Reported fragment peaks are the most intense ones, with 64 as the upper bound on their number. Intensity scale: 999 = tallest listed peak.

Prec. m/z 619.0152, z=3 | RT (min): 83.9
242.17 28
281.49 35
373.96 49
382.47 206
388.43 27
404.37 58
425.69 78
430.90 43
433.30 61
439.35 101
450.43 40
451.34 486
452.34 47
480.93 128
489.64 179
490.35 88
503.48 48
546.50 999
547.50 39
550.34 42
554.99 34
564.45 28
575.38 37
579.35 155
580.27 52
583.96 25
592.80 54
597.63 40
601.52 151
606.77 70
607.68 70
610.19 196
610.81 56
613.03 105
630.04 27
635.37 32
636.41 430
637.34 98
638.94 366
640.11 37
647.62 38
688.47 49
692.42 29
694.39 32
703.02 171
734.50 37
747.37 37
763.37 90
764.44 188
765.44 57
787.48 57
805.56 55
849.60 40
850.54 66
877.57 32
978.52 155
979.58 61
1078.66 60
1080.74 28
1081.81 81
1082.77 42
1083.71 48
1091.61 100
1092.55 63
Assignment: [TMTpro]-VC[Carbamidomethyl]QASQLQGQK[TMTpro] - secure
Mods: a TMTpro tag on the N-terminus, carbamidomethylation on C2 and a TMTpro tag on K11; Chemical formula: C66[13C]14H137N19[15N]4O24S; Mass error: -2.2 ppm; Bond coverage: 10 of 10; Neutral mass: 1854.024 Da
Assignments:
242.17 28 unknown
281.49 35 unknown
373.96 49 unknown
382.47 206 unknown
388.43 27 unknown
404.37 58 b1
425.69 78 b5(2+)
430.90 43 unknown
433.30 61 y1-H2O
439.35 101 y5(2+)
450.43 40 unknown
451.34 486 y1
452.34 47 y1 M+1
480.93 128 b6-H2O(2+)
489.64 179 b6(2+)
490.35 88 unknown
503.48 48 y6(2+)
546.50 999 b7(2+)
547.50 39 unknown
550.34 42 unknown
554.99 34 unknown
564.45 28 b2
575.38 37 unknown
579.35 155 y2
580.27 52 y2 M+1
583.96 25 unknown
592.80 54 unknown
597.63 40 unknown
601.52 151 b8-H2O(2+)
606.77 70 unknown
607.68 70 unknown
610.19 196 b8(2+)
610.81 56 unknown
613.03 105 precursor-H2O(3+)
630.04 27 unknown
635.37 32 unknown
636.41 430 y3
637.34 98 y3 M+1
638.94 366 b9(2+)
640.11 37 unknown
647.62 38 unknown
688.47 49 unknown
692.42 29 b3
694.39 32 unknown
703.02 171 b10(2+)
734.50 37 unknown
747.37 37 unknown
763.37 90 b4
764.44 188 y4
765.44 57 y4 M+1
787.48 57 unknown
805.56 55 unknown
849.60 40 unknown
850.54 66 b5
877.57 32 y5
978.52 155 b6
979.58 61 b6 M+1
1078.66 60 unknown
1080.74 28 unknown
1081.81 81 unknown
1082.77 42 unknown
1083.71 48 unknown
1091.61 100 b7
1092.55 63 unknown

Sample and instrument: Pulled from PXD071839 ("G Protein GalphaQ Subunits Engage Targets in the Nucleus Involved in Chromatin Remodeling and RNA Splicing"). Organism: Homo sapiens. Sample conditions: strain: HEK293A; material: cells; extract: streptavidin pulldown of biotinylated proteins; multiplexed conditions: Galphaq(Q209L)-TurboID, Galphaq(wild type)-TurboID, TurboID-CaaX control. Peptides were produced with trypsin as the protease. Spectra were recorded on Orbitrap Fusion using CID fragmentation. MS2 resolution: low (0.5 m/z tolerance).